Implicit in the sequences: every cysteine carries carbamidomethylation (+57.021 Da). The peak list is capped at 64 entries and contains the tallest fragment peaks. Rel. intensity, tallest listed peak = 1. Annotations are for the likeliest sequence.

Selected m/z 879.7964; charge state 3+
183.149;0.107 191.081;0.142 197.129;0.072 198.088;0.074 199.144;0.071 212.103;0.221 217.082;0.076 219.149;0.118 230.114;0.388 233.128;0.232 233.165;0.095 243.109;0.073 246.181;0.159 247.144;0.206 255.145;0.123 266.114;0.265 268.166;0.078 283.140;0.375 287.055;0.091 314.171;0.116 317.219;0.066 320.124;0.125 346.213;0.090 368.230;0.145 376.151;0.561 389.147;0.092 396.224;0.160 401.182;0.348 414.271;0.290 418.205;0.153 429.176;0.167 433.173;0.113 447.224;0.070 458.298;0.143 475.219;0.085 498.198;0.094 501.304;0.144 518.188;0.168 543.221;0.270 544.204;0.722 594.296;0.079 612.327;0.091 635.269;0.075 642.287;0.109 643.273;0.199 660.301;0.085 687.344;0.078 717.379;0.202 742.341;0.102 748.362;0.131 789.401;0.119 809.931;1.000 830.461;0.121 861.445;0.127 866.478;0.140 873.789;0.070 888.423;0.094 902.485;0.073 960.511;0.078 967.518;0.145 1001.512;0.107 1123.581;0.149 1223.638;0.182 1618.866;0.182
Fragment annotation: 246.181 y2 +VK | 317.219 y3 +A | 414.271 y4 +P | 501.304 y5 +S | 717.379 y7 +SE | 830.461 y8 +L | 967.518 y9 +H | 1223.638 y12 +GAQ | 612.327 y12²⁺ | 1618.866 y17 | 809.931 y17²⁺ | 866.478 y18²⁺ +L | 283.140 b3 +QGP | 660.301 b6 +YDV | 266.114 b3-NH3 | 429.176 b4-NH3 | 543.221 b5-H2O | 544.204 b5-NH3 | 642.287 b6-H2O | 643.273 b6-NH3 | 742.341 b7-NH3 | 888.423 b8-H2O | 1001.512 b9-H2O | 255.145 a3 | 873.789 parent-H2O³⁺ | 199.144 int(VV) | 212.103 int(PGG) | 217.082 int(SE) | 219.149 int(VF-CO) | 247.144 int(VF) | 268.166 int(LPG) | 314.171 int(DVV) | 346.213 int(VVF) | 376.151 int(PYD) | 396.224 int(PGGAL) | 433.173 int(GPYD) | 475.219 int(PYDV)
Ranked matches:
1) QGPYDVVFLPGGALGAQHLSESPAVK 0.90
Molecular formula: C120H185N31O36 | Intensity explained: 67% | Cleavages seen: 12 of 25 | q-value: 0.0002 | Precursor neutral mass: 2636.367 Da

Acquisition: Digestion of the proteins employed trypsin. Spectra were recorded on Q Exactive using HCD fragmentation.